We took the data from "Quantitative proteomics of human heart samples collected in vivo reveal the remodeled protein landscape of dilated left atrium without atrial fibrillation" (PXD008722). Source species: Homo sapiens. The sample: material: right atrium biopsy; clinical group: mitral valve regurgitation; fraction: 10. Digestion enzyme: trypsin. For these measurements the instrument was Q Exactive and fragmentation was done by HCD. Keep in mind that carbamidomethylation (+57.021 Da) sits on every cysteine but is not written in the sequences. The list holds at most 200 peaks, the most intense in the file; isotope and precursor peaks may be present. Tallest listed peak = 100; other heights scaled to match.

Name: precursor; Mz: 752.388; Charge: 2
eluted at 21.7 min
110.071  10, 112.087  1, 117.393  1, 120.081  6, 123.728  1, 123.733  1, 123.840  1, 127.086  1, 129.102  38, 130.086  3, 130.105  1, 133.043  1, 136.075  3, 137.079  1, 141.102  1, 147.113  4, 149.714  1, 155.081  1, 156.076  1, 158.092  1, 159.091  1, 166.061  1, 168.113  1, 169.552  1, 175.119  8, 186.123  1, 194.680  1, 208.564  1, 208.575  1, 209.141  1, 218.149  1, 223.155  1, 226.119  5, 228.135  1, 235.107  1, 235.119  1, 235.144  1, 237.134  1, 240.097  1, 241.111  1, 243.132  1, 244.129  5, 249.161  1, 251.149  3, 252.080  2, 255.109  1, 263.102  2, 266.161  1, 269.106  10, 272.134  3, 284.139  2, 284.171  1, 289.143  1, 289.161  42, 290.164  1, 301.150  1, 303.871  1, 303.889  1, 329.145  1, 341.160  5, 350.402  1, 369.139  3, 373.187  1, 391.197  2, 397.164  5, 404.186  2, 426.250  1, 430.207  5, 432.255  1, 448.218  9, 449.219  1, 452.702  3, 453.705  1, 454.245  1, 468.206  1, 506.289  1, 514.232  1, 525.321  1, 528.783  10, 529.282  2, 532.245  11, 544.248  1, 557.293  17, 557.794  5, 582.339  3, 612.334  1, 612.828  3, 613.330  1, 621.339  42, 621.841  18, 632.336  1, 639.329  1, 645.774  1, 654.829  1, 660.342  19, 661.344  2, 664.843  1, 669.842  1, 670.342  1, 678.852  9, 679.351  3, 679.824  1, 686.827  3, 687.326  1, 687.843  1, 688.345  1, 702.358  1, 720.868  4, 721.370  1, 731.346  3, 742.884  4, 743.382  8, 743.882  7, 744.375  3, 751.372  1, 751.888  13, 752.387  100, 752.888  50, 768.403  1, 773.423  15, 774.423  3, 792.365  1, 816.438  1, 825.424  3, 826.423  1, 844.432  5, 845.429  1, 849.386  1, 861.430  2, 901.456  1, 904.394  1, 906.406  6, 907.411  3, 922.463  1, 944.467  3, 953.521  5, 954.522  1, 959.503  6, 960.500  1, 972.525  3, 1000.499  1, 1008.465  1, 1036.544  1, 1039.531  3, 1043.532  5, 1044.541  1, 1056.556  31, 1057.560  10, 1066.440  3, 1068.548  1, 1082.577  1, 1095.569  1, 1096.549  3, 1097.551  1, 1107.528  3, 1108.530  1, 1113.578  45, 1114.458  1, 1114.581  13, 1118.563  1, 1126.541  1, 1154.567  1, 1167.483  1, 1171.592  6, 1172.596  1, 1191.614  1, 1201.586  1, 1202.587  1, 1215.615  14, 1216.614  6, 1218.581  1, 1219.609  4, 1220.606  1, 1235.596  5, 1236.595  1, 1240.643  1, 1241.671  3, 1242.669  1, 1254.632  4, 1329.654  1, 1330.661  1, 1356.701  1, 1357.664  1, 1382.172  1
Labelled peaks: 175.12 [y1 +R], 289.16 [y2 +N], 404.19 [y3 +D], 532.25 [y4 +Q], 660.34 [y5 +K], 773.42 [y6 +L], 959.50 [y7 +W], 1056.56 [y8 +P], 528.78 [y8 2+], 1113.58 [y9 +G], 557.29 [y9 2+], 1241.67 [y10 +K], 621.34 [y10 2+], 1356.70 [y11 +D], 678.85 [y11 2+], 263.10 [b2 +FD], 391.20 [b3 +K], 448.22 [b4 +G], 731.35 [b6 +PW], 844.43 [b7 +L], 972.53 [b8 +K], 1215.62 [b10 +QD], 1329.65 [b11 +N], 158.09 [y1-NH3], 272.13 [y2-NH3], 514.23 [y4-H2O], 1039.53 [y8-NH3], 1095.57 [y9-H2O], 1096.55 [y9-NH3], 612.33 [y10-H2O 2+], 612.83 [y10-NH3 2+], 669.84 [y11-H2O 2+], 670.34 [y11-NH3 2+], 373.19 [b3-H2O], 430.21 [b4-H2O], 1082.58 [b9-H2O], 235.11 [a2], 816.44 [a7], 743.38 [parent-H2O 2+], 752.39 [parent 2+], 127.09 [GP-CO internal], 155.08 [GP internal], 186.12 [KG internal], 244.13 [DK internal], 284.14 [PW internal], 301.15 [DKG internal], 341.16 [GPW internal], 454.25 [GPWL internal], 525.32 [PWLK internal], 768.40 [PWLKQD internal], 112.09 [imm. R-NH3], 120.08 [imm. F], 159.09 [imm. W], 290.16 [y2 isotope], 449.22 [b4 isotope], 529.28 [y8 2+ isotope], 557.79 [y9 2+ isotope], 613.33 [y10-NH3 2+ isotope], 621.84 [y10 2+ isotope], 661.34 [y5 isotope], 679.35 [y11 2+ isotope], 743.88 [parent-H2O 2+ isotope], 752.89 [parent 2+ isotope], 774.42 [y6 isotope], 845.43 [b7 isotope], 960.50 [y7 isotope], 1057.56 [y8 isotope], 1097.55 [y9-NH3 isotope], 1114.58 [y9 isotope], 1216.61 [b10 isotope], 1242.67 [y10 isotope], 1330.66 [b11 isotope]
Call: FDKGPWLKQDNR
Certainty: near certain
Close rivals: nothing close
Modifications: none
Share of listed intensity explained: 71%
Protein: NADH dehydrogenase [ubiquinone] 1 alpha subcomplex subunit 10, mitochondrial (NDUFA10, O95299)
Position in protein: 278-289
Neutral mass: 1502.761 Da
Order not shown by the fragments: none